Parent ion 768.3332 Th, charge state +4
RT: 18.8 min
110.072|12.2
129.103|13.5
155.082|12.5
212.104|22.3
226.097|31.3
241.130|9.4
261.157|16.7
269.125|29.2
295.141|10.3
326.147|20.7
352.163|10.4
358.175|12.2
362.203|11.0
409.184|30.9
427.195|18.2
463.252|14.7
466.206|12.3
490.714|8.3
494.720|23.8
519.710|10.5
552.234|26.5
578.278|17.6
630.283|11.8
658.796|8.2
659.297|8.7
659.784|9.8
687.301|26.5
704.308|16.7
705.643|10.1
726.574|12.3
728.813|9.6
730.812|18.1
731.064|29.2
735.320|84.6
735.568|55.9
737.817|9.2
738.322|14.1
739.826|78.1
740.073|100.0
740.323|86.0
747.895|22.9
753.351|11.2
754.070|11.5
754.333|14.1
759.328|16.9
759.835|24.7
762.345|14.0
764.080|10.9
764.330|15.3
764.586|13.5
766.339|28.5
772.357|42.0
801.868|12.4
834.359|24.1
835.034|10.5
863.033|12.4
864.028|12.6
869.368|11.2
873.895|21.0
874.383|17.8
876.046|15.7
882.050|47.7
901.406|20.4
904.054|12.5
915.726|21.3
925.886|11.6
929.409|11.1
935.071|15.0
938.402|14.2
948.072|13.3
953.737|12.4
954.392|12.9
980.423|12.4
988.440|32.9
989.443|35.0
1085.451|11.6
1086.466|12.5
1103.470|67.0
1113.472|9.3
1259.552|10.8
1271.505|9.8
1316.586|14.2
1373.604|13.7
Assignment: GGPGGTGSGGSGAGHTEGSAGTGGGVDSEGHDTTGGK
Confidence: very strong, 99%
Next best: nothing close
Molecular formula: C118H184N42O55; Monoisotopic mass: 3069.2892 Da; Error: +4.7 ppm; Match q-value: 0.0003; Stretches of unproven order: S8-T16, G18-S19, G25-V26, G35-K37
Fragment matches: 261.16 y3, 362.20 y4, 463.25 y5, 578.28 y6, 358.18 y7^2+, 772.36 y8, 901.41 y9, 988.44 y10, 494.72 y10^2+, 1103.47 y11, 552.23 y11^2+, 1259.55 y13, 630.28 y13^2+, 1316.59 y14, 658.80 y14^2+, 1373.60 y15, 687.30 y15^2+, 737.82 y16^2+, 766.34 y17^2+, 801.87 y18^2+, 873.90 y20^2+, 938.40 y21^2+, 863.03 y30^3+, 882.05 y31^3+, 915.73 y32^3+, 953.74 y34^3+, 739.83 y35^4+, 212.10 b3, 269.13 b4, 326.15 b5, 427.20 b6, 1085.45 b28^2+, 129.10 y1-H2O, 728.81 y16-H2O^2+, 929.41 y21-H2O^2+, 980.42 y22-NH3^2+, 409.18 b6-H2O, 466.21 b7-H2O, 925.89 b25-H2O^2+, 241.13 a4, 764.08 prec-NH3^4+, 155.08 GP internal, 110.07 immonium H, 659.30 y14^2+ isotope, 738.32 y16^2+ isotope, 740.07 y35^4+ isotope, 740.32 y35^4+ 2nd isotope, 764.33 prec-NH3^4+ isotope, 764.59 prec-NH3^4+ 2nd isotope, 989.44 y10 isotope

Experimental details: The study's record names Anolis carolinensis and Pogona vitticeps. Sample details: material: back skin. For digestion, trypsin was used. Instrument: Orbitrap Exploris 480 (fragmentation by HCD).